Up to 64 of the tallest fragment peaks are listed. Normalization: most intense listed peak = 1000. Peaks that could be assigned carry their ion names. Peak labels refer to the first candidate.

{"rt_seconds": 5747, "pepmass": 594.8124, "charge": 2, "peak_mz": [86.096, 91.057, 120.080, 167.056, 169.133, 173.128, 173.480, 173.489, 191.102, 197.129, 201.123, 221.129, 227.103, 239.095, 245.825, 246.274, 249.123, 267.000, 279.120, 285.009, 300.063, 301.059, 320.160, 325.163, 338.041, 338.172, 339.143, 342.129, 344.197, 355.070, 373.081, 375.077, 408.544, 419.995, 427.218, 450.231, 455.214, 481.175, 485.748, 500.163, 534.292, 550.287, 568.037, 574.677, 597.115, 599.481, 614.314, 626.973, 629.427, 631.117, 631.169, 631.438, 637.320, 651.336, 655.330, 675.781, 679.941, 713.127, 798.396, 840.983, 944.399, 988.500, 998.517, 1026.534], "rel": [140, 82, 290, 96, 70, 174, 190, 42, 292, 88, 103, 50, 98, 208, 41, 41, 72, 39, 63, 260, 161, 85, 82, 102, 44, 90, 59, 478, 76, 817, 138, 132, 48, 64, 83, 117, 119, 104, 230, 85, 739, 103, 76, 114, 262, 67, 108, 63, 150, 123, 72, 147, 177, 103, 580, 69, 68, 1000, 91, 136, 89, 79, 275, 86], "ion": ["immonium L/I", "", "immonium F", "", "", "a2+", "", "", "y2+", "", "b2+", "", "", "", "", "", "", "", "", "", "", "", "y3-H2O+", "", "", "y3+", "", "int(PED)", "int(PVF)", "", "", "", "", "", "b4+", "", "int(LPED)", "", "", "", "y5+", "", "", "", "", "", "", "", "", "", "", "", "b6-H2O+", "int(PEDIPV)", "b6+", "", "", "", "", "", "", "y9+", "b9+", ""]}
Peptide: SLPEDIPVFTA
Probability: 0.99
Lower-ranked matches: none
PTMs: none
Molecular formula: C55H85N11O18
Monoisotopic mass: 1187.6074 Da
Share of listed intensity explained: 38%
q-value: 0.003
Protein match: RISC-loading complex subunit TARBP2 (TARBP2, Q15633)
Protein positions: 117-127
Observed mass: 1187.610 Da
Stretches of unproven order: S1-L2, P3-E4, D5-I6, P7-V8, T10-A11

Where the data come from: The sample was prepared from Homo sapiens. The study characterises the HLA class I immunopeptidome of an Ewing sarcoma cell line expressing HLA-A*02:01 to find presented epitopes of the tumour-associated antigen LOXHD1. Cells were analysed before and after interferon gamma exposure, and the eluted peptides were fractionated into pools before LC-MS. Conditions of this sample: run type: fraction series; strain: SK-N-MC expressing HLA-A*02:01; material: cells; health: Ewing sarcoma; treatment: untreated; extract: HLA class I peptides (bb7.2 immunoprecipitation); fraction: 9. Data were acquired on peptides that had not been treated with a protease. The experiment used Orbitrap Fusion as its mass spectrometer.